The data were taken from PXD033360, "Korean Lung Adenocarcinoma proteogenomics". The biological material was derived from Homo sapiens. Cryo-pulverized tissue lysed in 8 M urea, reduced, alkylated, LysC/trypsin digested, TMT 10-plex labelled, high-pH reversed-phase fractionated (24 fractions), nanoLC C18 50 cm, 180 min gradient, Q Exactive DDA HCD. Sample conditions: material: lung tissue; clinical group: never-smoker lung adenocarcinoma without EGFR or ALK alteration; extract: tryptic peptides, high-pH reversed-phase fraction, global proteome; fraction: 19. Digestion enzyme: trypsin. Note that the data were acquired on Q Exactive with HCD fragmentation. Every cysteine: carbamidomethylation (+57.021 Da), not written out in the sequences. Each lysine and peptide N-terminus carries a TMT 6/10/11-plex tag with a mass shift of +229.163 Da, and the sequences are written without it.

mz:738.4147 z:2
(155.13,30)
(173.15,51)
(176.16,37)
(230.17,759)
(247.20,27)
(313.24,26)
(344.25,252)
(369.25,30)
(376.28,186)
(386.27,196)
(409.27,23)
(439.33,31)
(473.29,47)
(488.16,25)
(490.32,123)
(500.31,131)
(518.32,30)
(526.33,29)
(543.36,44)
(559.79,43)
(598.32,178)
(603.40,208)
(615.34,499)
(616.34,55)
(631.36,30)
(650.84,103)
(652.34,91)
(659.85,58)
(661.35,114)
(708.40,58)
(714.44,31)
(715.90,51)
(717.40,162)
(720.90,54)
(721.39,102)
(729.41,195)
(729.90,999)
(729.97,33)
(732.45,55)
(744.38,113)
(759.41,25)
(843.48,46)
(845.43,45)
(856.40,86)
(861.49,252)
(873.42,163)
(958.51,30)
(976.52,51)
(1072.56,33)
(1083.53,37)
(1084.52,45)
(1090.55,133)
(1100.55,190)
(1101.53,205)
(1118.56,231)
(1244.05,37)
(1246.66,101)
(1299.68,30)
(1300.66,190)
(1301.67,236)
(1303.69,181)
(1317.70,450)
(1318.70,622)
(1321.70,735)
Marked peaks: 376.28 (y1 +K); 490.32 (y2 +N); 603.40 (y3 +L); 732.45 (y4 +E); 861.49 (y5 +E); 976.52 (y6 +D); 1090.55 (y7 +N); 386.27 (b1 +R); 500.31 (b2 +N); 615.34 (b3 +D); 744.38 (b4 +E); 873.42 (b5 +E); 1100.55 (b7 +LN); 473.29 (y2-NH3); 714.44 (y4-H2O); 843.48 (y5-H2O); 958.51 (y6-H2O); 598.32 (b3-NH3); 856.40 (b5-NH3); 1083.53 (b7-NH3); 845.43 (a5); 1072.56 (a7); 729.41 (precursor-H2O^2); 729.90 (precursor-NH3^2); 488.16 (internal-NDEE); 230.17 (cleaved tag)
Possible sequences:
- RNDEELNK: 0.99
Elemental formula: C56[13C]8H108N16[15N]2O21
Precursor mass error: +0.2 ppm
Neutral mass: 1474.815 Da
Termini: one end was not made by the enzyme